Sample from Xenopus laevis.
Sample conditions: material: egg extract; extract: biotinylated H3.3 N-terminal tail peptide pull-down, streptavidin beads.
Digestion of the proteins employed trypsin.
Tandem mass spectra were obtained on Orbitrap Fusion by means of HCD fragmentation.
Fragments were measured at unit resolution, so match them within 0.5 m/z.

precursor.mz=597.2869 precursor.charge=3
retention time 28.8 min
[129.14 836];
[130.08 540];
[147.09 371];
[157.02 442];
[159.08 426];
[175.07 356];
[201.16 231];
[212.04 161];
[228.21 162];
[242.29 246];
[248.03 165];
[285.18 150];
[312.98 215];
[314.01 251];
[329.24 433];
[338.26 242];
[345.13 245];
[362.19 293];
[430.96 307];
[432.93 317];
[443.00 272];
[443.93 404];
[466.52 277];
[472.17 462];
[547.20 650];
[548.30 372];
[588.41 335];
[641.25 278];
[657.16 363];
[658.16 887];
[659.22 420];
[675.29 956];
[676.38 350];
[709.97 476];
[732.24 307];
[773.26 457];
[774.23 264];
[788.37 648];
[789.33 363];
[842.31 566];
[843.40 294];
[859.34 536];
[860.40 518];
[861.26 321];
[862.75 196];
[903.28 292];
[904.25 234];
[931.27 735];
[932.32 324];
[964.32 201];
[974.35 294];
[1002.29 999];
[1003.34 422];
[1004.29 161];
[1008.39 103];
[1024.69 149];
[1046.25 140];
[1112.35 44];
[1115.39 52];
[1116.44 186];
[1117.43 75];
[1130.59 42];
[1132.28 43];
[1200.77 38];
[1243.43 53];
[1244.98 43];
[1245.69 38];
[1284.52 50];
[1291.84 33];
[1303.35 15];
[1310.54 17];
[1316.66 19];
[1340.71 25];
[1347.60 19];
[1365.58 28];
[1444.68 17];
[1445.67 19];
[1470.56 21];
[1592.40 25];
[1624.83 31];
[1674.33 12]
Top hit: GREEWDSAALQNANTK, 0.99
Modifications: none; Formula: C74H116N24O28; Share of listed intensity explained: 58%; Backbone bonds with an ion: 10 of 15; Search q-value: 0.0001
Fragment assignments: y1-H2O 129.14, y1 147.09, immonium W 159.08, y2 248.03, y6²⁺ 338.26, y3-NH3 345.13, y3 362.19, b8²⁺ 466.52, b4 472.17, y5 547.20, b5-NH3 641.25, b5 658.16, b5 13C 659.22, y6 675.29, y6 13C 676.38, b6 773.26, b6 13C 774.23, y7 788.37, y7 13C 789.33, b7-H2O 842.31, b7-H2O 13C 843.40, y8 859.34, b8 931.27, b8 13C 932.32, a9 974.35, b9 1002.29, b9 13C 1003.34, b10 1115.39, b11 1243.43